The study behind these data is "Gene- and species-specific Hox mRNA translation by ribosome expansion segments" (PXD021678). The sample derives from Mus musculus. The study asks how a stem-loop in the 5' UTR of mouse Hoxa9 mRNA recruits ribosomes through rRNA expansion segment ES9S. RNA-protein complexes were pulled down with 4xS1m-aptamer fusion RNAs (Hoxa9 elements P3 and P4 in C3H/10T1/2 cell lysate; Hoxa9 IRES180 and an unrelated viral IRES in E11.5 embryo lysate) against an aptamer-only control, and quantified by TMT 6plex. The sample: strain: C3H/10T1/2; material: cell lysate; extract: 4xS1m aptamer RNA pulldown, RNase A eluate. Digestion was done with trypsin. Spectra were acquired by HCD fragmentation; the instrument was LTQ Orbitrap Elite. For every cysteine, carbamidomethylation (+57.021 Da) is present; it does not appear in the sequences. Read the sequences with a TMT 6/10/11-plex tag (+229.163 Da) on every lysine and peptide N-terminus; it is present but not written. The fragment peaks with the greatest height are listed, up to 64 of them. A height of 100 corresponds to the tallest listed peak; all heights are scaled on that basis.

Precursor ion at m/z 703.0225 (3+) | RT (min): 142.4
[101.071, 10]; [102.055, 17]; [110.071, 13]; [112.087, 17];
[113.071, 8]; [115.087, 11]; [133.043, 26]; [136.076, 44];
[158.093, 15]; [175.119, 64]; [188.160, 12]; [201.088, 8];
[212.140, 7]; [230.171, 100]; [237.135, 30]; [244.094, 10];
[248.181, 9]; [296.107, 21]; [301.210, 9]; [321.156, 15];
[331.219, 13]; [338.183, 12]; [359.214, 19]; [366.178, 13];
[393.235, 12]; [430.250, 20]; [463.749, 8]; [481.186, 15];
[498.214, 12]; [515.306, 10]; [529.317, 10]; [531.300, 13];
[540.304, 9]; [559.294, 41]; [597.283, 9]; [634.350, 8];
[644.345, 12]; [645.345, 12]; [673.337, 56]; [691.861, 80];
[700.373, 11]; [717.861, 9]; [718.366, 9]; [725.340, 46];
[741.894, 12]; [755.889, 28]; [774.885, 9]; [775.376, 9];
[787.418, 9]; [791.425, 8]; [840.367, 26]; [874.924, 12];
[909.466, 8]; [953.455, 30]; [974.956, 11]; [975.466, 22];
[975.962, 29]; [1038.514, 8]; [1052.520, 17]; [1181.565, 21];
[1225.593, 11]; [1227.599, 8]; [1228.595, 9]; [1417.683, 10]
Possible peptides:
- EAENPREVLDQVCYR | 0.99
Elemental formula: C86[13C]4H144N25[15N]O30S
Calculated monoisotopic mass: 2106.0367 Da
Mass error: +4.3 ppm
Share of listed intensity explained: 73%
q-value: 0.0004
From protein: Splicing factor 3A subunit 1 (Sf3a1, Q8K4Z5)
Position in protein: 232-246
Taxon: Mus musculus
Fragment annotation: 230.171 -> tag ion | 691.861 -> b10^2 | 175.119 -> y1 | 673.337 -> b4 | 725.340 -> y5 | 136.076 -> Imm-Y | 559.294 -> b3 | 953.455 -> y7 | 755.889 -> b11^2 | 133.043 -> Imm-C(cam) | 840.367 -> y6 | 1181.565 -> y9 | 430.250 -> b2 | 359.214 -> b1 | 1052.520 -> y8 | 102.055 -> Imm-E | 112.087 -> Imm-R-NH3 | 158.093 -> y1-NH3 | 481.186 -> y3-NH3 | 321.156 -> y2-NH3 | 531.300 -> a3 | 331.219 -> a1 | 338.183 -> y2 | 645.345 -> a4 | 874.924 -> y14^2 | 498.214 -> y3 | 244.094 -> int EN | 1417.683 -> y11-NH3 | 101.071 -> Imm-Q | 597.283 -> y4 | 718.366 -> y11^2 13C | 774.885 -> y12^2 | 717.861 -> y11^2 | 1038.514 -> b7-NH3 | 909.466 -> b6-NH3 | 463.749 -> b6^2 | 634.350 -> b9^2 | 201.088 -> int AE